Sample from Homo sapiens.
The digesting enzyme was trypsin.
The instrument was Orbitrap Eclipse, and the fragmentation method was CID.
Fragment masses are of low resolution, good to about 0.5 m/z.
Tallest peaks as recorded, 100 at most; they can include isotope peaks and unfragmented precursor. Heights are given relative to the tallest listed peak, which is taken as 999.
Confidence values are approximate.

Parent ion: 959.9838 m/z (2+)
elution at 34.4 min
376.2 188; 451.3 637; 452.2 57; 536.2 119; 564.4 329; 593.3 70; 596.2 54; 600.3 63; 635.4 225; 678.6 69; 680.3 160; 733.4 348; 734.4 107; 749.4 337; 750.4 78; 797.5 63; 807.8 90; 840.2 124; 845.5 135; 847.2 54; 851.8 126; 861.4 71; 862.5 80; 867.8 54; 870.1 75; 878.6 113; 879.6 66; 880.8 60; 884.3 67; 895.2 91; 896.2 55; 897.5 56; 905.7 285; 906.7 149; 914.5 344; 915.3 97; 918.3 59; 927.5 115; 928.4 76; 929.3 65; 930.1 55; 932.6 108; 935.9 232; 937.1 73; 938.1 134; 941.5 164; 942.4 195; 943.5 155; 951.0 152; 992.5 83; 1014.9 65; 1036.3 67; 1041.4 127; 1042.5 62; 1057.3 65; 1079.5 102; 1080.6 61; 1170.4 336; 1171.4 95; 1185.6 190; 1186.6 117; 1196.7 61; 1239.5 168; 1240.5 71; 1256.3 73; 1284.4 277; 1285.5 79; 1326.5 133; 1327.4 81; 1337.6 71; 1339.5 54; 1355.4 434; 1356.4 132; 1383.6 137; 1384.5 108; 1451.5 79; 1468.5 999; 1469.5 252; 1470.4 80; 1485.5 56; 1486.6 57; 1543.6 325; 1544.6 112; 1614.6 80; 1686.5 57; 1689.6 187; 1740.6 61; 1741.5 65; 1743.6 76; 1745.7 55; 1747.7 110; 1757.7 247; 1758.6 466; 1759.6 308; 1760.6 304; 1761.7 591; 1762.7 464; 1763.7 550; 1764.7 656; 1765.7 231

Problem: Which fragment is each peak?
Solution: 1468.5 -> b11 | 451.3 -> y1 | 1355.4 -> b10 | 749.4 -> y4 | 1170.4 -> b8 | 564.4 -> y2 | 1543.6 -> y11 | 1284.4 -> b9 | 1469.5 -> b11 iso1 | 635.4 -> y3 | 376.2 -> b1 | 1239.5 -> y8 | 680.3 -> b4 | 951.0 -> prec-H2O++ | 1383.6 -> y10 | 1326.5 -> y9 | 1356.4 -> b10 iso1 | 1041.4 -> b7 | 840.2 -> b5 | 536.2 -> b2 | 878.6 -> y5 | 1544.6 -> y11 iso1 | 1384.5 -> y10 iso1 | 1079.5 -> y7 | 1171.4 -> b8 iso1 | 992.5 -> y6 | 1327.4 -> y9 iso1 | 1451.5 -> b11-NH3 | 1285.5 -> b9 iso1 | 750.4 -> y4 iso1 | 1240.5 -> y8 iso1 | 861.4 -> y5-NH3 | 1337.6 -> b10-H2O | 593.3 -> b3 | 879.6 -> y5 iso1 | 1042.5 -> b7 iso1 | 1080.6 -> y7 iso1 | 452.2 -> y1 iso1

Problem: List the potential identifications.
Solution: [TMTpro]-AC[Carbamidomethyl]GSC[Carbamidomethyl]SNENALK[TMTpro], 99%

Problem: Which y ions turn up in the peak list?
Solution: y1, y2, y3, y4, y5, y6, y7, y8, y9, y10 and y11.

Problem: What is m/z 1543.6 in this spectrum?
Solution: The ion observed at m/z 1543.6 is y11. It represents the last 11 residues (CGSCSNENALK), charge 1+.

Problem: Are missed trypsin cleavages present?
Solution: No site was missed.